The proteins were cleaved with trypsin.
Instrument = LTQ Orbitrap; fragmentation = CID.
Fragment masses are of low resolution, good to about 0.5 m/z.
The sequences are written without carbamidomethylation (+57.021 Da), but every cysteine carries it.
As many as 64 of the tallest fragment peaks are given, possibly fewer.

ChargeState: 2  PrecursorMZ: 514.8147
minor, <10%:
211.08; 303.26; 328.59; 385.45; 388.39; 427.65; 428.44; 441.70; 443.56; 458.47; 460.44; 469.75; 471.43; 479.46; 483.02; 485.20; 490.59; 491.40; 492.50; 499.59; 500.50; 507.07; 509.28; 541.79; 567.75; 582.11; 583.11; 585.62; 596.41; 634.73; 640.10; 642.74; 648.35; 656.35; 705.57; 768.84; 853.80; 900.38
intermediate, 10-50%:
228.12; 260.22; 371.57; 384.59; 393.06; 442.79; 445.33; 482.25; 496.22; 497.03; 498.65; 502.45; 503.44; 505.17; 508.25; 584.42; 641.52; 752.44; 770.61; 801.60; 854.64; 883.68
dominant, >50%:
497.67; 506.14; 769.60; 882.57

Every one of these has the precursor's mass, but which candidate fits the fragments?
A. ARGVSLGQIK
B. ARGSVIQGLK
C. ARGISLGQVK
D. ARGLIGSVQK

A

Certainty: near certain, 99%
Peak identities:
b2+: 228.12
y2+: 260.22
y3+: 388.39
y4+: 445.33
b5+: 471.43
y9++: 479.46
precursor-H2O++: 506.14
b6+: 584.42
b6+ 13C: 585.62
b7+: 641.52
b8-NH3+: 752.44
b8+: 769.60
b8+ 13C: 770.61
y8+: 801.60
a9+: 854.64
b9+: 882.57
b9+ 13C: 883.68